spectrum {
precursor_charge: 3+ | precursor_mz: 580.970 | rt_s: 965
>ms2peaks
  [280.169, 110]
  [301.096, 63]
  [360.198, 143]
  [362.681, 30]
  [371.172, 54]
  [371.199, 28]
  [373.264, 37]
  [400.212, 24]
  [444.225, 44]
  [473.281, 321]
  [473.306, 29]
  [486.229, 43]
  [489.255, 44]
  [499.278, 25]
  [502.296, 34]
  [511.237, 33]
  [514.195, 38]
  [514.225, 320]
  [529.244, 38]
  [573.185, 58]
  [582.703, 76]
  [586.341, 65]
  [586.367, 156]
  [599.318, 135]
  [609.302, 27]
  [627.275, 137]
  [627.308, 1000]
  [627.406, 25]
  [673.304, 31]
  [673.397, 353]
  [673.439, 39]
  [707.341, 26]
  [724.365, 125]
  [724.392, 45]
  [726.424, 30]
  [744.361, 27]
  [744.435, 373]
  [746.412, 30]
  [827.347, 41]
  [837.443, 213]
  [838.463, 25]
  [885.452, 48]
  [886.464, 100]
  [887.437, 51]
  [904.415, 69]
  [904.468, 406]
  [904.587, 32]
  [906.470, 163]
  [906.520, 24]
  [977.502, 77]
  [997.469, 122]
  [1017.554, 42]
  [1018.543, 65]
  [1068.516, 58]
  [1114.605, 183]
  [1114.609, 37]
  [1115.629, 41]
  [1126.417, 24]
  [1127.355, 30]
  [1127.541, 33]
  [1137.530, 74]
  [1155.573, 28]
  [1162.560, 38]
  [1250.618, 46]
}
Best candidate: [Carbamidomethyl]-VQDNIPIC[Carbamidomethyl]ASIIGQR (confidence 0.70)
Observed mass: 1739.888 Da
Marked peaks:
mz,ion
360.198,y3
371.172,internal-PIC[Carbamidomethyl]
444.225,y8-17^2
473.281,y4
486.229,a4
514.225,b4
529.244,internal-PIC[Carbamidomethyl]AS
586.367,y5
599.318,a5
609.302,b5-18
627.308,b5
673.397,y6
707.341,b6-17
724.365,b6
726.424,y7-18
744.435,y7
837.443,b7
886.464,y8-18
887.437,y8-17
904.468,y8
997.469,b8
1017.554,y9
1068.516,b9
1114.605,y10
1137.530,b10-18
1250.618,b11-18

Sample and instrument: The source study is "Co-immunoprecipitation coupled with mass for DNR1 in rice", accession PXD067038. This sample is of Oryza sativa origin. Recorded for this sample: strain: Zhonghua 11; genotype: pAct::DNR1-Flag transgenic; treatment: anti-Flag co-immunoprecipitation of DNR1-Flag; extract: anti-Flag immunoprecipitate, gel band. For digestion, trypsin was used. Instrument: autoflex; fragmentation: CID.